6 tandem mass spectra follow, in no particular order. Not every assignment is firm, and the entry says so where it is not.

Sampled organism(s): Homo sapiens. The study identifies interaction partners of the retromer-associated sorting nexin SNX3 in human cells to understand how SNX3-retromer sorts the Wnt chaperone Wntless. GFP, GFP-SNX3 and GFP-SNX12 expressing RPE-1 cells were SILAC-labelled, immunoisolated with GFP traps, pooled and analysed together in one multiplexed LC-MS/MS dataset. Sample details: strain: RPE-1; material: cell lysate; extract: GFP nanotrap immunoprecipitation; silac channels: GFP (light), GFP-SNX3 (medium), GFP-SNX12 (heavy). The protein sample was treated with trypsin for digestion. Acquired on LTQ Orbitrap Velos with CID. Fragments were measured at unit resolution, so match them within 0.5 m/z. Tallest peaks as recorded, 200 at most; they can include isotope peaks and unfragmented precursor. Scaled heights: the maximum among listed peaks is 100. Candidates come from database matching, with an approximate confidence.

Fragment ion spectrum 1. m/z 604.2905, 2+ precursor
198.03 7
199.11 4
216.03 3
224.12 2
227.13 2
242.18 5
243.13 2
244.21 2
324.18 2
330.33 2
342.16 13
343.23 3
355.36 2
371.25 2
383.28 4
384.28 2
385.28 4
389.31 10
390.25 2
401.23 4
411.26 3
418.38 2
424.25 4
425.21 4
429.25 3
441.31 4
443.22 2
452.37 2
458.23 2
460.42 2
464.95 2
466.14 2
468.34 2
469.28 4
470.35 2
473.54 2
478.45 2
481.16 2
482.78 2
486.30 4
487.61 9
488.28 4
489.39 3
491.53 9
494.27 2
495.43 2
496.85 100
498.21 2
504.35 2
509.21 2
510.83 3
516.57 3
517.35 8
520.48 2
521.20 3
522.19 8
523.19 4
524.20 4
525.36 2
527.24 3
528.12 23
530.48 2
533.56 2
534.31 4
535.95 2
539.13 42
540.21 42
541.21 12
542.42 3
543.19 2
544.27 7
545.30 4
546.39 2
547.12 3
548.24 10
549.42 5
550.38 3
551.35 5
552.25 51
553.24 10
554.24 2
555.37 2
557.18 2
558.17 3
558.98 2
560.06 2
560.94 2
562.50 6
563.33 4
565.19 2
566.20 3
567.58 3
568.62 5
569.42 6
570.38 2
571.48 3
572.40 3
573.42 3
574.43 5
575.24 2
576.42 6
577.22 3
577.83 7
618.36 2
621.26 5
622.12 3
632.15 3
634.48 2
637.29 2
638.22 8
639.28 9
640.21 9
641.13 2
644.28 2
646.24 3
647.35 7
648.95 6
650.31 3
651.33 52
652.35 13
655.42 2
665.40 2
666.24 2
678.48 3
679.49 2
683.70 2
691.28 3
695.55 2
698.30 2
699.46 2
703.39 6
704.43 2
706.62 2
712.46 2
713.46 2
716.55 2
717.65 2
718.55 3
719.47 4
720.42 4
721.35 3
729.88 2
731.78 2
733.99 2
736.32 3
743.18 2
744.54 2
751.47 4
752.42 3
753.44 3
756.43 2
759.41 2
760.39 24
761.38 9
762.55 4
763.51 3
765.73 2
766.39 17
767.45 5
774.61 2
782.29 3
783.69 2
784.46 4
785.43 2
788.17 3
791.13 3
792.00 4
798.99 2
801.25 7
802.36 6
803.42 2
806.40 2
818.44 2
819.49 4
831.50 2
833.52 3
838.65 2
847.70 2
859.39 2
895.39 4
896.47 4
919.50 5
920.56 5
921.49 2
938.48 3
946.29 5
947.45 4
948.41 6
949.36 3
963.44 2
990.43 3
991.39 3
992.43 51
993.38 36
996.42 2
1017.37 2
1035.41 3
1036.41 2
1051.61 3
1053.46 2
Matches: {"QSPEDVYFSK[+8.0142]": "high"}
Ion assignments: 198.03 [b2-H2O], 216.03 [b2], 242.18 [y2], 389.31 [y3], 390.25 [y3 M+1], 496.85 [y8++], 539.13 [b5-H2O], 540.21 [y9++ or b5-NH3], 552.25 [y4], 553.24 [y4 M+1], 638.22 [b6-H2O], 639.28 [b6-NH3], 651.33 [y5], 652.35 [y5 M+1], 766.39 [y6], 767.45 [y6 M+1], 895.39 [y7], 948.41 [b8-H2O], 992.43 [y8], 993.38 [y8 M+1], 1035.41 [b9-H2O]

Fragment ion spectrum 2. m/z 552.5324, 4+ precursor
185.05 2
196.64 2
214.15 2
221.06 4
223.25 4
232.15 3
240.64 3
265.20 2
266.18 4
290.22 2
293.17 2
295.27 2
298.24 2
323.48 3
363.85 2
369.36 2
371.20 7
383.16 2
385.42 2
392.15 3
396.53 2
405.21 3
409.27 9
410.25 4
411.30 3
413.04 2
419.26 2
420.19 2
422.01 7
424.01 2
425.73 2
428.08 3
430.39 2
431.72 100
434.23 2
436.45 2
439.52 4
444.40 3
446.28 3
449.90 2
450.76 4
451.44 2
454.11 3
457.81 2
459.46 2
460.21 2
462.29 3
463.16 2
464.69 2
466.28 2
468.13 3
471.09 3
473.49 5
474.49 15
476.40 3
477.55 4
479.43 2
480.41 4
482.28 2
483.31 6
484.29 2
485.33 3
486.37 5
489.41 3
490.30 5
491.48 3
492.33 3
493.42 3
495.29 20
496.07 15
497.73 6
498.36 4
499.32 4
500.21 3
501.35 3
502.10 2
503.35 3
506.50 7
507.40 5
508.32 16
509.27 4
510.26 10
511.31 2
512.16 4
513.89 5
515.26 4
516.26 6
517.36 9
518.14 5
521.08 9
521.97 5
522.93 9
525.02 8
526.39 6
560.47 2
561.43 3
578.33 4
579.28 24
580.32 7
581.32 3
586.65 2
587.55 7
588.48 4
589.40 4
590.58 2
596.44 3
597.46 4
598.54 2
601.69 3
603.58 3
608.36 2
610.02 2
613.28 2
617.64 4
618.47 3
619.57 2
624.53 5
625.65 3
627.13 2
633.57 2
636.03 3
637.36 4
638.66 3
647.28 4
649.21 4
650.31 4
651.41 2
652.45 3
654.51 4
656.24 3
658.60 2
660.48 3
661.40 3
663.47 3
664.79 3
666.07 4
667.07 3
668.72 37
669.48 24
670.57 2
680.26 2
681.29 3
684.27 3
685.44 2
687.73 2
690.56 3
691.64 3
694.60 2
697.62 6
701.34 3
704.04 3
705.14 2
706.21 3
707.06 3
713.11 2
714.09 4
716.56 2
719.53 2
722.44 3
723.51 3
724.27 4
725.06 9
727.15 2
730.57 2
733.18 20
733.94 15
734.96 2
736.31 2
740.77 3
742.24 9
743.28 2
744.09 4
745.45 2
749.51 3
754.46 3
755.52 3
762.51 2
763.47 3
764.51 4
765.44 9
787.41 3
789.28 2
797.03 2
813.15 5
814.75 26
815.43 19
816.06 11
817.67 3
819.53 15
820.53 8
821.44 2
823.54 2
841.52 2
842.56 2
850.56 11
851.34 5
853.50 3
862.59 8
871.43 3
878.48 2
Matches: {"R[+10.0083]QNVAYEYLC[+57.0215]HLEEAK[+8.0142]R[+10.0083]": "high"}
Ion assignments: 409.27 [b3], 508.32 [b4], 509.27 [b4 M+1], 521.08 [y4], 579.28 [b5], 580.32 [b5 M+1], 668.72 [y10++], 733.18 [y11++], 742.24 [b6], 743.28 [b6 M+1], 814.75 [y12++], 850.56 [y13++], 871.43 [b7]

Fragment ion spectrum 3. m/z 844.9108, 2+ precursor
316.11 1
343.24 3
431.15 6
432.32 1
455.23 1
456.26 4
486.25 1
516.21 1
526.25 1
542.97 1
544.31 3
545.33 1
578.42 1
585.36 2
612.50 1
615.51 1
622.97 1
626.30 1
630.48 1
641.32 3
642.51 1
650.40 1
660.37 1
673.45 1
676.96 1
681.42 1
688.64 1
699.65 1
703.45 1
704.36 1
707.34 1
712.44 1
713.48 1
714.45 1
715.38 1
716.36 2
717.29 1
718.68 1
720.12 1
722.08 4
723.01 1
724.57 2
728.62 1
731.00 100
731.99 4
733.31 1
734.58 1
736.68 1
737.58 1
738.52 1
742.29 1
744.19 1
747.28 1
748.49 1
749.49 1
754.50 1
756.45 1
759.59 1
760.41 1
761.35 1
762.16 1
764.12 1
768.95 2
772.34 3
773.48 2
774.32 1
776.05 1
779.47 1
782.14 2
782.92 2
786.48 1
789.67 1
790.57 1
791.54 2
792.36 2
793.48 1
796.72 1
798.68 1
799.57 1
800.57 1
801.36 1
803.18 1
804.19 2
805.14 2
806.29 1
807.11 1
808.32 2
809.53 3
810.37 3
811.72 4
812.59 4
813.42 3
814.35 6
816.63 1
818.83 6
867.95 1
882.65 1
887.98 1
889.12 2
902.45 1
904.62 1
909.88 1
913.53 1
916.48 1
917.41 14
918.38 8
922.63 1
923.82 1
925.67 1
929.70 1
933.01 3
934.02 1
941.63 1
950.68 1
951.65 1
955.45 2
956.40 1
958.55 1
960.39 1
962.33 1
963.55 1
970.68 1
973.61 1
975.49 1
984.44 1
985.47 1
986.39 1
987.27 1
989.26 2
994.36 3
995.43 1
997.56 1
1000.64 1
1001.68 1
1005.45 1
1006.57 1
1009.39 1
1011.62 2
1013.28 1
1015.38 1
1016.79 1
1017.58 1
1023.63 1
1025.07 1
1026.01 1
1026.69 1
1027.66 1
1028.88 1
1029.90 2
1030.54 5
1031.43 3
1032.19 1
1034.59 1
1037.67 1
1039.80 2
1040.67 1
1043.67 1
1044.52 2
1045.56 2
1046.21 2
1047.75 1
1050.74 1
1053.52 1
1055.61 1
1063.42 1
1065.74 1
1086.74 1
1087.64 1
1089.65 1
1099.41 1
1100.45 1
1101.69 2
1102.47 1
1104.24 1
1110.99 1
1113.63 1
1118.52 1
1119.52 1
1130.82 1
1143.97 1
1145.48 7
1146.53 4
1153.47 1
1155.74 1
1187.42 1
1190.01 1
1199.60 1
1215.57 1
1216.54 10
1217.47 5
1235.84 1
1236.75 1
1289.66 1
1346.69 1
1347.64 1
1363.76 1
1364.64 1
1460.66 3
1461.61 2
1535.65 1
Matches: {"EVPFADLSNMEIGMK[+8.0142]": "high"}
Ion assignments: 343.24 [y3], 456.26 [y4], 544.31 [b5], 545.33 [b5 M+1], 585.36 [y5], 641.32 [b6-H2O], 642.51 [b6-H2O M+1], 716.36 [y6], 717.29 [y6 M+1], 731.00 [y13++], 772.34 [b7], 773.48 [b7 M+1], 917.41 [y8], 918.38 [y8 M+1], 955.45 [b9-H2O], 1030.54 [y9], 1031.43 [y9 M+1], 1145.48 [y10], 1146.53 [y10 M+1], 1216.54 [y11], 1217.47 [y11 M+1], 1460.66 [y13], 1461.61 [y13 M+1]

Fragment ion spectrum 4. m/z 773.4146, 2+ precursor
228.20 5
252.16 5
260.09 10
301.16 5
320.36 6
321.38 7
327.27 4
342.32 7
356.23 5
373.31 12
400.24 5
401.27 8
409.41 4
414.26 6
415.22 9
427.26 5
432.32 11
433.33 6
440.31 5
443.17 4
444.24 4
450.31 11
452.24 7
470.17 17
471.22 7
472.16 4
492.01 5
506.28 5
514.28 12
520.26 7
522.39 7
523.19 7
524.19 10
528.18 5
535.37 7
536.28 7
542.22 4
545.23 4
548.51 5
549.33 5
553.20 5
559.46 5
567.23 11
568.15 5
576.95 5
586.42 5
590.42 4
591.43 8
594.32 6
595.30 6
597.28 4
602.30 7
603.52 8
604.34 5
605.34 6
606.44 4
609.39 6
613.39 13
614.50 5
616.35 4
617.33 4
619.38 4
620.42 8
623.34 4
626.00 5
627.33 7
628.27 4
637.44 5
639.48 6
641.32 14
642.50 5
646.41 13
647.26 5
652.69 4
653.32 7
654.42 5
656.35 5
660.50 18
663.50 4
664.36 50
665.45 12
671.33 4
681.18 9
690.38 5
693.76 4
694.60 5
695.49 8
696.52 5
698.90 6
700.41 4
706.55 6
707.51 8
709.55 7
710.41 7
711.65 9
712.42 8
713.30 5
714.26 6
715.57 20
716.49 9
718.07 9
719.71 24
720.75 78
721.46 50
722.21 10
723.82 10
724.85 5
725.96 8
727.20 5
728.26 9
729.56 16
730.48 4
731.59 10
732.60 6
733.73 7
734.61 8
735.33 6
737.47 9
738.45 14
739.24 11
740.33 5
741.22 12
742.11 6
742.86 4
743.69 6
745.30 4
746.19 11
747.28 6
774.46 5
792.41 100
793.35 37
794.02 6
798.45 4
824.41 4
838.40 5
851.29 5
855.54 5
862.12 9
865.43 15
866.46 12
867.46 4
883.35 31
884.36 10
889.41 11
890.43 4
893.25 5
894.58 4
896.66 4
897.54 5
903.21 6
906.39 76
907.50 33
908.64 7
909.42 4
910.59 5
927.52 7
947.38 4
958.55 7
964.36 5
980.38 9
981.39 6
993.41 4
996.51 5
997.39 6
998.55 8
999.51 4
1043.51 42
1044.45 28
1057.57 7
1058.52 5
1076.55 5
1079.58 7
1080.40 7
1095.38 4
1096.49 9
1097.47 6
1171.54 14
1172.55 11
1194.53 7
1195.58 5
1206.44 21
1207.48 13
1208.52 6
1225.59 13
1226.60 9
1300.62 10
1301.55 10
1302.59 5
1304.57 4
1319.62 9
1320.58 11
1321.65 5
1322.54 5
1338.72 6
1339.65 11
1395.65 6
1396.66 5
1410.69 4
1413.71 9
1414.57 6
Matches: {"K[+4.0251]LENC[+57.0215]NYAVELGK[+4.0251]": "medium", "K[+4.0251]IENC[+57.0215]NYAVELGK[+4.0251]": "very low"}
I/L variants: identical fragment masses.
Ion assignments, assuming the first: 228.20 [b2-H2O], 321.38 [y3], 432.32 [y4-H2O], 450.31 [y4], 549.33 [y5], 620.42 [y6], 897.54 [y8], 980.38 [b8-NH3], 981.39 [b8-NH3 M+1], 997.39 [b8], 1057.57 [y9], 1058.52 [y9 M+1], 1096.49 [b9], 1097.47 [b9 M+1], 1171.54 [y10], 1172.55 [y10 M+1], 1225.59 [b10], 1226.60 [b10 M+1], 1300.62 [y11], 1320.58 [b11-H2O], 1338.72 [b11], 1413.71 [y12], 1414.57 [y12 M+1]

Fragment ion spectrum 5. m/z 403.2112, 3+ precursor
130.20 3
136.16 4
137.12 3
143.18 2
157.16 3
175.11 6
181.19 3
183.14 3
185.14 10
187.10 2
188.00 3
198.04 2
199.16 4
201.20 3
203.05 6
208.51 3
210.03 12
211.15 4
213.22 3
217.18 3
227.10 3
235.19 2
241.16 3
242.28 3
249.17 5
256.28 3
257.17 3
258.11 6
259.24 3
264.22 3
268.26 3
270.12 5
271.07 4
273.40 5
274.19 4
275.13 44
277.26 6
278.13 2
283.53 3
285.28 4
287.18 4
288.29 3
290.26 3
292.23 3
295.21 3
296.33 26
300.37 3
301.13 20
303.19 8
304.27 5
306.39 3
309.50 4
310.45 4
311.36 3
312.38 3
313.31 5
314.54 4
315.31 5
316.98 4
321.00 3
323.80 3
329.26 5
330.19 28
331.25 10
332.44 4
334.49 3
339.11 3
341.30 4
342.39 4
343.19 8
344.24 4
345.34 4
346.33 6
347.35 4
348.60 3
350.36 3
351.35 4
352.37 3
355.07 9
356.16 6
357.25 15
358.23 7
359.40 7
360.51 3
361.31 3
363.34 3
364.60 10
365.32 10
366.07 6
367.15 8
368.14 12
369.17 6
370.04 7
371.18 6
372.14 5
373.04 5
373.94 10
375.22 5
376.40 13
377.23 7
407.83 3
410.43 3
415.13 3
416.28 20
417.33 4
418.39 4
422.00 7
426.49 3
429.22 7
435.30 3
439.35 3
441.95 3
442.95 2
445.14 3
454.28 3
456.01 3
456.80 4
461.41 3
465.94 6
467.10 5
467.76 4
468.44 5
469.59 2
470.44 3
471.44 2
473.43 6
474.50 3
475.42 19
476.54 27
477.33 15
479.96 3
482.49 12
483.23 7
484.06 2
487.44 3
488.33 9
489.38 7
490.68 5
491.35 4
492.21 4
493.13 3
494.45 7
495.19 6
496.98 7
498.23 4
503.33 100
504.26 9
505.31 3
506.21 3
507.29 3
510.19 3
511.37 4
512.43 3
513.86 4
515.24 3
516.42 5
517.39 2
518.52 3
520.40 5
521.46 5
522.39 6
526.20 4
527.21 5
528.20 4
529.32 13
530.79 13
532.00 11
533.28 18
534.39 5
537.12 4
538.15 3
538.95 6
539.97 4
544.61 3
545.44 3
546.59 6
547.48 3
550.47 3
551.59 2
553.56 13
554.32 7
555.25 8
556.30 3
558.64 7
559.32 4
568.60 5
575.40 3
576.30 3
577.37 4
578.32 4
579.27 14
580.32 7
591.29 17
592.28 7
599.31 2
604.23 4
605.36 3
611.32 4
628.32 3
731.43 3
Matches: {"TTYNHPLAER[+6.0201]": "fairly high"}
Ion assignments: 185.14 [b2-H2O], 296.33 [y5++], 364.60 [y6++], 503.33 [y8++], 591.29 [y5], 592.28 [y5 M+1]

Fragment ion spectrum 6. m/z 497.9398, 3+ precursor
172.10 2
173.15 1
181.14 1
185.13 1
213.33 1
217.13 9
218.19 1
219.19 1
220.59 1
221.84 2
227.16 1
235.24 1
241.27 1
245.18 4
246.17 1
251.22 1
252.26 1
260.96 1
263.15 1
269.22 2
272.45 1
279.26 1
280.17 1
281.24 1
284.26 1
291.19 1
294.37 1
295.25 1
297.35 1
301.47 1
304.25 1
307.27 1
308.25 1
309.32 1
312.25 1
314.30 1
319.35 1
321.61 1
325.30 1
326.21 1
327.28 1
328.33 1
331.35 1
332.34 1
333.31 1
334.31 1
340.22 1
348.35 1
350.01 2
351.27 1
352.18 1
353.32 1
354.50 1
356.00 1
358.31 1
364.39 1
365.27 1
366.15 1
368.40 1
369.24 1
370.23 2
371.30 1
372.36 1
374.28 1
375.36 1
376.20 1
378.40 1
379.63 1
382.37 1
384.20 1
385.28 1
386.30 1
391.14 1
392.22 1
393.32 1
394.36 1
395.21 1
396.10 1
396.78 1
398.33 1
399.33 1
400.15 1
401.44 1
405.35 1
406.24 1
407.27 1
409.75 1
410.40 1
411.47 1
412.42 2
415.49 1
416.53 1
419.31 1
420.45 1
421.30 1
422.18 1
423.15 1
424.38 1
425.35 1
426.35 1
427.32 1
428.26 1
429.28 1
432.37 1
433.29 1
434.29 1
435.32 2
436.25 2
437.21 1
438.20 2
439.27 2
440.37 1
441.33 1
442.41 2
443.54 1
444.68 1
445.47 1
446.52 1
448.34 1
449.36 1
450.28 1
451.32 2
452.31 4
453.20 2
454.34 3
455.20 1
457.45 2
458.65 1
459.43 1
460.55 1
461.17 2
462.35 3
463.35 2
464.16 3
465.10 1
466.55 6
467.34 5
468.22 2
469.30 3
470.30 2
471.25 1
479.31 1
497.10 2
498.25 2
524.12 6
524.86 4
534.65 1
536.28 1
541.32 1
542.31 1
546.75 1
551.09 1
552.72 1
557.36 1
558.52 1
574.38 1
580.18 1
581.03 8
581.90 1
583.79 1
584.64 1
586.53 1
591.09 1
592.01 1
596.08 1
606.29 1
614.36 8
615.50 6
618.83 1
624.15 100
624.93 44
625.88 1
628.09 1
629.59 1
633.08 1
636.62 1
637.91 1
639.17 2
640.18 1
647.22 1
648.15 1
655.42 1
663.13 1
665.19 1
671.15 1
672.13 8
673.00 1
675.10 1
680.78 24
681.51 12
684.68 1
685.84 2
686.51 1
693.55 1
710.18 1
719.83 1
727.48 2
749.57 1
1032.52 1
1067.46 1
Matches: {"MLSLDFLDDVR[+6.0201]R[+6.0201]": "high"}
Ion assignments: 172.10 [y2++], 217.13 [a2], 245.18 [b2], 454.34 [y11+++], 581.03 [y9++], 624.15 [y10++], 672.13 [y5 or y11-H2O++], 680.78 [y11++]